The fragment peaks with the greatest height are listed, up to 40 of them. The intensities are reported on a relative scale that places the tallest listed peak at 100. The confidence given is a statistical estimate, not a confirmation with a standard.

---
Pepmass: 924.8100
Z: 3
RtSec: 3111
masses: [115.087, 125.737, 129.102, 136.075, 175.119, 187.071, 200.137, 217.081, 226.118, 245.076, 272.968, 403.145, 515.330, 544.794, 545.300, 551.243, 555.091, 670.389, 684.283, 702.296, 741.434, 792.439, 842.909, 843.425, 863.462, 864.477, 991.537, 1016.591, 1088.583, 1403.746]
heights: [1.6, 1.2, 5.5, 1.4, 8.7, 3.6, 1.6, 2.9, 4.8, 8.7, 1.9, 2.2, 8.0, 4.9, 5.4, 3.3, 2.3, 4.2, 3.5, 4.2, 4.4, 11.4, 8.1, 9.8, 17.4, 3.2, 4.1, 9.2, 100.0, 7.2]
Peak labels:
1088.583,y9
863.462,y7
792.439,y6
175.119,y1
245.076,b2
842.909,b16++
515.330,y4
545.300,y9++ isotope
544.794,y9++
226.118,int(PQ)
702.296,b7
991.537,y8
187.071,int(EG)
684.283,b7-H2O
217.081,a2
200.137,int(AK)
136.075,Imm-Y
Putative peptide: DEGEGTLELAKQVSNLPQANYNLLR, highly likely, 90%
Elemental formula: C119H194N34O42; Calculated mass: 2771.4090 Da; Mass error: -0.3 ppm; Cleavages seen: 8 of 24; Organism: Homo sapiens; Precursor neutral mass: 2771.408 Da; Stretches of unproven order: D1-E2, G3-L7, E8-L16, N20-Y21, N22-L24

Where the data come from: The sample comes from Homo sapiens. Protease used: trypsin. These are HCD spectra.